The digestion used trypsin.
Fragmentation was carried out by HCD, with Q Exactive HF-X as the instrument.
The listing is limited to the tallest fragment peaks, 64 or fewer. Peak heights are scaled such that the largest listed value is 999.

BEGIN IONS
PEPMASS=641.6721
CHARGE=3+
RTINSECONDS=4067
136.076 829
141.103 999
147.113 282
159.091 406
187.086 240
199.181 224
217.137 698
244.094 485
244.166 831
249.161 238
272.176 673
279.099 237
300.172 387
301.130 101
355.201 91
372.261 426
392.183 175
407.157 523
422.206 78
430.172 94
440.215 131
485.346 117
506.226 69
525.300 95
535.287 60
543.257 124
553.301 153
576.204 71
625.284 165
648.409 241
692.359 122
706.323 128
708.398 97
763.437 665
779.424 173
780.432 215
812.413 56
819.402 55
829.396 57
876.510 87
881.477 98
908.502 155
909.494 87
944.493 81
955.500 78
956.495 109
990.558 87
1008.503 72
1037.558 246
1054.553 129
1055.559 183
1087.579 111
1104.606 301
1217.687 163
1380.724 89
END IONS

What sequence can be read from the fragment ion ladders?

The precursor at m/z 641.6721, charge 3+, has a neutral mass of 1921.994 Da.

Reading from the C-terminal end, the y series starts at water plus a proton (19.018):
y1 147.113: +128.095 = K
y2 244.166: +97.053 = P
y3 372.261: +128.095 = K
y4 485.346: +113.085 = L/I
y5 648.409: +163.063 = Y
y6 763.437: +115.028 = D
y7 876.510: +113.073 = L/I
y8 990.558: +114.048 = N
y9 1104.606: +114.048 = N
y10 1217.687: +113.081 = L/I
Whole peptide (MH+) minus the last y ion: 705.31 = an unread stretch

We read the b series from the N-terminus, starting from a proton (1.007):
b2 300.172: +299.165 = possibly L/I + W (order not shown)
b4 543.257: +243.085 = possibly D + Q, or E + N, or G + W (order not shown)
b5 706.323: +163.066 = Y
b6 819.402: +113.079 = L/I

The steps fix <gap 299.165><gap 243.085>YLNNLDYLKPK, where a mass stands for residues that they leave open. L = Leu or Ile.

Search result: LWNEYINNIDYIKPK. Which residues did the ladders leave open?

The gap of 299.165 is LW, calculated 299.163.
The gap of 243.085 is NE, calculated 243.086.
The peptide's calculated mass is 1921.994 Da.

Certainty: 99%
Peak annotations:
136.076,imm. Y
147.113,y1
159.091,imm. W
244.094,internal NE
244.166,y2
272.176,a2
279.099,internal DY
300.172,b2
301.130,internal WN
372.261,y3
392.183,internal IDY
407.157,internal NEY
430.172,internal WNE
485.346,y4
506.226,internal NIDY
543.257,b4
648.409,y5
706.323,b5
763.437,y6
819.402,b6
876.510,y7
990.558,y8
1087.579,y9-17
1104.606,y9
1217.687,y10